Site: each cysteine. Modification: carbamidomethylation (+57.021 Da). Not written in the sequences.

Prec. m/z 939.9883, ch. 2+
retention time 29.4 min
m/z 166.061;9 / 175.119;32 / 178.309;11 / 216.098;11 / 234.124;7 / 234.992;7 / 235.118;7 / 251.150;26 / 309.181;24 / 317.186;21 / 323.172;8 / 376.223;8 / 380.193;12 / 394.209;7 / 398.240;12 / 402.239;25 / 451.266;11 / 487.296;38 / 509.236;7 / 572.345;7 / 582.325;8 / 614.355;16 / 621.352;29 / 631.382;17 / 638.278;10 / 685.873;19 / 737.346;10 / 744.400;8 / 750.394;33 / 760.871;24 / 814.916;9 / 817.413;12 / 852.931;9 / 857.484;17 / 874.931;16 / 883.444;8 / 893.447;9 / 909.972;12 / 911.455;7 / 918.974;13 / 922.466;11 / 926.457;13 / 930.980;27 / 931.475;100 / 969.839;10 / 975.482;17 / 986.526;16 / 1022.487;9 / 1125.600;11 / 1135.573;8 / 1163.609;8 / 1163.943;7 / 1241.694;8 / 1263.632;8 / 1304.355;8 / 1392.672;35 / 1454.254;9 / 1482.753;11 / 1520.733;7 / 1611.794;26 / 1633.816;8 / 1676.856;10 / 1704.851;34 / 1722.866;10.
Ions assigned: 175.119 is y1+ +R | 487.296 is y4+ +QLA | 744.400 is y6+ +QE | 857.484 is y7+ +L | 986.526 is y8+ +E | 1241.694 is y10+ +VR | 621.352 is y10++ | 685.873 is y11++ +E | 750.394 is y12++ +E | 814.916 is y13++ +E | 883.444 is y14++ +H | 251.150 is b2+ +IH | 380.193 is b3+ +E | 509.236 is b4+ +E | 638.278 is b5+ +E | 737.346 is b6+ +V | 893.447 is b7+ +R | 1022.487 is b8+ +E | 1135.573 is b9+ +L | 1263.632 is b10+ +Q | 1392.672 is b11+ +E | 1520.733 is b12+ +Q | 760.871 is b12++ | 1633.816 is b13+ +L | 817.413 is b13++ | 1704.851 is b14+ +A | 852.931 is b14++ | 1125.600 is y9-NH3+ | 1482.753 is y12-NH3+ | 1611.794 is y13-NH3+ | 874.931 is y14-NH3++ | 1676.856 is a14+ | 930.980 is p-H2O++ | 931.475 is p-NH3++
Peptide: IHEEEVRELQEQLAR
Conf.: almost certain
Mods: none; Elemental formula: C79H131N25O28; Calculated mass: 1877.9595 Da; Mass error: +1.3 ppm; Cleavages seen: 14 of 14; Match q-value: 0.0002; Protein match: Glial fibrillary acidic protein (GFAP, P14136); Precursor neutral mass: 1877.962 Da

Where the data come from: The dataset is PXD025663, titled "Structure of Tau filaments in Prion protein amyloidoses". The sample is from Homo sapiens. Proteolysis: trypsin. The spectra come from Orbitrap Fusion Lumos, and fragmentation was by HCD.